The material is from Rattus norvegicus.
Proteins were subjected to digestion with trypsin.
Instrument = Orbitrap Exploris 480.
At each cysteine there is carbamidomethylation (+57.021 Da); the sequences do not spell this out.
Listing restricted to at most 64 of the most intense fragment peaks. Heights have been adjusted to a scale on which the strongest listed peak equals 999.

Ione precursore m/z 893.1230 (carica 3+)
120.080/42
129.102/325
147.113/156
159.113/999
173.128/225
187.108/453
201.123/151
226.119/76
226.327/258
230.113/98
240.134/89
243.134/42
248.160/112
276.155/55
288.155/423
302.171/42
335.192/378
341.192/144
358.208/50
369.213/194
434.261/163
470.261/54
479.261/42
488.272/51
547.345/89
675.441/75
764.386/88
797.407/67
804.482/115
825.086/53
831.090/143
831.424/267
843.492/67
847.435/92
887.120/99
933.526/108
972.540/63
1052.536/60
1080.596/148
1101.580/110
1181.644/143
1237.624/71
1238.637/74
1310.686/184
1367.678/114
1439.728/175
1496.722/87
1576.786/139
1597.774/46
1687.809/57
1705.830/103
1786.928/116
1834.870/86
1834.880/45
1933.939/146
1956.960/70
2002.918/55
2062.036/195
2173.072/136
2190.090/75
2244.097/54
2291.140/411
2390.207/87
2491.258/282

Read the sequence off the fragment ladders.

A precursor at m/z 893.1230 with charge 3+ means a neutral mass of 2676.347 Da.

y ladder (C-terminus first), start = water + proton (19.018):
y1 147.113: +128.095 = K
y2 248.160: +101.047 = T
y3 335.192: +87.032 = S
y4 434.261: +99.069 = V
y5 547.345: +113.084 = L/I
y6 675.441: +128.096 = K
y7 804.482: +129.041 = E
y8 933.526: +129.044 = E
y9 1080.596: +147.070 = F
y10 1181.644: +101.048 = T
y11 1310.686: +129.042 = E
y12 1439.728: +129.042 = E
y13 1576.786: +137.058 = H
y14 1705.830: +129.044 = E
y15 1834.870: +129.040 = E
y16 1933.939: +99.069 = V
y17 2062.036: +128.097 = K
y18 2190.090: +128.054 = Q
y19 2291.140: +101.050 = T
y20 2390.207: +99.067 = V
y21 2491.258: +101.051 = T
Taking the last y ion from MH+ leaves 186.10 = a gap that may be W, or S + V (this step gives no order)

We read the b series from the N-terminus, starting from a proton (1.007):
b2 187.108: +186.101 = a gap that may be S + V (this step gives no order)
b3 288.155: +101.047 = T
b5 488.272: +200.117 = a gap that may be L/I + S, or T + V (this step gives no order)
b 843.492: +355.220 = an open gap
b 972.540: +129.048 = E
b 1101.580: +129.040 = E
b 1238.637: +137.057 = H
b 1367.678: +129.041 = E
b 1496.722: +129.044 = E
b 1597.774: +101.052 = T
b 2002.918: +405.144 = an open gap
b 2244.097: +241.179 = a gap that may be K + L/I (this step gives no order)

Sequence with mass gaps: (186.101 Da)TVTQKVEEHEETFEEKLVSTK. Leu and Ile weigh the same, so both are written L.

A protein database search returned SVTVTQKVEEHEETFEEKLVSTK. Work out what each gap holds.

Gap 186.101 -> SV (186.100)
The whole peptide comes to 2676.349 Da, against 2676.347 measured.

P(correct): 99%
Interpreted peaks: F immonium (120.080), y1-H2O (129.102), y1 (147.113), a2 (159.113), int(VT-CO) (173.128), b2 (187.108), int(VT) (201.123), int(TQ) (230.113), y2 (248.160), b3 (288.155), int(TVT) (302.171), y3 (335.192), int(TQK) (358.208), b4-H2O (369.213), y4 (434.261), b5-H2O (470.261), b5 (488.272), y5 (547.345), y6 (675.441), y20 3+ (797.407), y7 (804.482), y21 3+ (831.090), y21 3+ 13C (831.424), b8 (843.492), parent-H2O 3+ (887.120), y8 (933.526), b9 (972.540), y9 (1080.596), b10 (1101.580), y10 (1181.644), y21-NH3 2+ (1237.624), b11 (1238.637), y11 (1310.686), b12 (1367.678), y12 (1439.728), b13 (1496.722), y13 (1576.786), b14 (1597.774), y14-H2O (1687.809), y14 (1705.830), y15 (1834.870), y16 (1933.939), b17 (2002.918), y17 (2062.036), y18-NH3 (2173.072), y18 (2190.090), b19 (2244.097), y19 (2291.140), y20 (2390.207), y21 (2491.258)